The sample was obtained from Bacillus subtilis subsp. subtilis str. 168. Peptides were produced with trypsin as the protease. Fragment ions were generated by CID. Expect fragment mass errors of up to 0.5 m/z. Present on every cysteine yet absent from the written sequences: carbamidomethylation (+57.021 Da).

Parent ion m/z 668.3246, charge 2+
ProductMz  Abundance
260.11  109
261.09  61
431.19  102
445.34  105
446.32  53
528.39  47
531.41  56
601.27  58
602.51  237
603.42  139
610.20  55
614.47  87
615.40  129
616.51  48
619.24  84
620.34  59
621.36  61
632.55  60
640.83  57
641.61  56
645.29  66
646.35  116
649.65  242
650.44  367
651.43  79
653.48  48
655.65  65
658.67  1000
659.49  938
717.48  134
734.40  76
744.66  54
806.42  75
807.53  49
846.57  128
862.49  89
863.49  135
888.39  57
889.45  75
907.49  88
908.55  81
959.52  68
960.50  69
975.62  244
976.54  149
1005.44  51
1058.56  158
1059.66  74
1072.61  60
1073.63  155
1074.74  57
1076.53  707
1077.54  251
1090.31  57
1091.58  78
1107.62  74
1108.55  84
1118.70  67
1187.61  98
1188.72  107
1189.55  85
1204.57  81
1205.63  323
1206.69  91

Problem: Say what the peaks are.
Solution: 260.11 -> b2, 531.41 -> y5, 601.27 -> b5-18, 602.51 -> y6, 619.24 -> b5, 717.48 -> y7, 734.40 -> b6, 846.57 -> y8, 975.62 -> y9, 976.54 -> y9 iso1, 1005.44 -> b9, 1058.56 -> y10-18, 1076.53 -> y10, 1077.54 -> y10 iso1, 1118.70 -> b10, 1187.61 -> y11-17, 1204.57 -> y11

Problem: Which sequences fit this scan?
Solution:
#1 MKTEEDAAELAK, 99%